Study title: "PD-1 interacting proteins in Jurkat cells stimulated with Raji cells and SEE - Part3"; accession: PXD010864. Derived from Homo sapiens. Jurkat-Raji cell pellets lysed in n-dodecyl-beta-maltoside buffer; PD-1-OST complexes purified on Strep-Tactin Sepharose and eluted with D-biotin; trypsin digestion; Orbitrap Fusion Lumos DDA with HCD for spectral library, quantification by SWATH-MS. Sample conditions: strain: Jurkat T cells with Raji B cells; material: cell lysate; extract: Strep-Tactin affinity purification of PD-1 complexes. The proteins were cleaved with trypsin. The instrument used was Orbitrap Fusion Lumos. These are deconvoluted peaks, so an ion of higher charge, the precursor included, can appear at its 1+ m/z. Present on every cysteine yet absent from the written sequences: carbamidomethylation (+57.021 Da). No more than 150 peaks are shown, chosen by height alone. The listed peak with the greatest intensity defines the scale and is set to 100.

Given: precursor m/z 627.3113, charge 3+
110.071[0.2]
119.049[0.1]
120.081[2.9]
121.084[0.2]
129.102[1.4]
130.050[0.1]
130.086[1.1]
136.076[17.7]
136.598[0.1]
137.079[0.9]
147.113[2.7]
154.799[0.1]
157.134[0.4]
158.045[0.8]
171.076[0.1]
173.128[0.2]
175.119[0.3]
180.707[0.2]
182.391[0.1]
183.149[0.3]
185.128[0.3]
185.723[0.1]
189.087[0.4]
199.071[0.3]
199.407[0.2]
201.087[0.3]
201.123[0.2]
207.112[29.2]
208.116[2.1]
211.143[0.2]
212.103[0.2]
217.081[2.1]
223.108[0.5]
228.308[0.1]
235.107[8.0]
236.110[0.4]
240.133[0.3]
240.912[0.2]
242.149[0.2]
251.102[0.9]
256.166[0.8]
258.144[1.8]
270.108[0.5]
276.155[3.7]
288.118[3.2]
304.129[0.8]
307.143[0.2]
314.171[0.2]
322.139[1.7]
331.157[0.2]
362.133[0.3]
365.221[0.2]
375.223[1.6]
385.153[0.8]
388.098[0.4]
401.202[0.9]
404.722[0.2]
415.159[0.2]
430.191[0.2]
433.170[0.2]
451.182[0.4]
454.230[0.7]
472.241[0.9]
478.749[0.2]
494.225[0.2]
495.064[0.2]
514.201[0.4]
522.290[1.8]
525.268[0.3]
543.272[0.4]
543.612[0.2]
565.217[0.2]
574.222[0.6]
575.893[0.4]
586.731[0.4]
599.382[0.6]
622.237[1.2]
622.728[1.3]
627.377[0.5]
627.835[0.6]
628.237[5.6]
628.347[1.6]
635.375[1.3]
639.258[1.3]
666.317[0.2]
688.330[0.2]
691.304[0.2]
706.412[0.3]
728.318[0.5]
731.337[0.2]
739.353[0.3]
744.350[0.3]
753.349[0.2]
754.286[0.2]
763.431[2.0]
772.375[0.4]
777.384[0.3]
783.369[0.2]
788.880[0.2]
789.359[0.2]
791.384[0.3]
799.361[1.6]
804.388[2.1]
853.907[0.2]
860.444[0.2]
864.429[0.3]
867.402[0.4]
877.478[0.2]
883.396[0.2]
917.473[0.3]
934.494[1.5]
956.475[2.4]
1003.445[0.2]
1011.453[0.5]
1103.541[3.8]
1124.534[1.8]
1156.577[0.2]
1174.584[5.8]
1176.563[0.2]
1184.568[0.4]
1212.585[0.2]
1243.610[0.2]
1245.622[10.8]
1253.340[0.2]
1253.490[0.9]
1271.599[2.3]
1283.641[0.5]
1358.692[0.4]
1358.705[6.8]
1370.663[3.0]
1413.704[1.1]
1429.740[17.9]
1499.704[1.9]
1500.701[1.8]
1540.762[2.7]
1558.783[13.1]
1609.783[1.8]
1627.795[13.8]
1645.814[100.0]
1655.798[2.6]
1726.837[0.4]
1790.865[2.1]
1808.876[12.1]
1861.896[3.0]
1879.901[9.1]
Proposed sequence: none found